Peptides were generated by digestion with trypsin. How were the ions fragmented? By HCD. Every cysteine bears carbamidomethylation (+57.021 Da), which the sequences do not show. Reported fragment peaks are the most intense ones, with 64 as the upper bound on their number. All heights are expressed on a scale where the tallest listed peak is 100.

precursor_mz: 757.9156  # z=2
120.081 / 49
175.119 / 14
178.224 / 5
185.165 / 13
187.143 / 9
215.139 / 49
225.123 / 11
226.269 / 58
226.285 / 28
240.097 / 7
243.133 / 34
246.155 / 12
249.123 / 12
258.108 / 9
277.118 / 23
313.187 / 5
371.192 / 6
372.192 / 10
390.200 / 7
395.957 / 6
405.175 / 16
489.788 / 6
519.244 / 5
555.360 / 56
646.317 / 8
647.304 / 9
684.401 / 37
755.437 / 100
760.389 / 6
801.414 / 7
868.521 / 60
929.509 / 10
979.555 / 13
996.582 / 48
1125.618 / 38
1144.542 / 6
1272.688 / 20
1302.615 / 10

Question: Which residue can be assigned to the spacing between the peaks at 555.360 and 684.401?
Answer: The spacing of 129.041 matches glutamate (E), whose residue mass is 129.043.

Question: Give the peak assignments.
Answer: y1 = 175.119; y2 = 246.155; y5 = 555.360; y6 = 684.401; y7 = 755.437; y8 = 868.521; y9 = 996.582; y10 = 1125.618; y11 = 1272.688; b2 = 243.133; b3 = 390.200; b4 = 519.244; b5 = 647.304; b6 = 760.389; y9-NH3 = 979.555; y9-H2O(2+) = 489.788; b2-H2O = 225.123; b3-H2O = 372.192; a2 = 215.139; EQ-H2O internal = 240.097; FE-CO internal = 249.123; EQ internal = 258.108; FE internal = 277.118; QLA internal = 313.187; EQL internal = 371.192; FEQ internal = 405.175; immonium F = 120.081

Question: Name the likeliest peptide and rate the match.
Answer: EIFEQLAEPVIAR (confidence 99%)

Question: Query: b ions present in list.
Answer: b2, b3, b4, b5 and b6.

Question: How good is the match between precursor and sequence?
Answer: Against the calculated m/z of 757.9143, the error is +1.7 ppm.

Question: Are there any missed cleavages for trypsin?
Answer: It has none.

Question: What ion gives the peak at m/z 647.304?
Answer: m/z 647.304, ion b5, the first 5 residues (EIFEQ), charge 1+.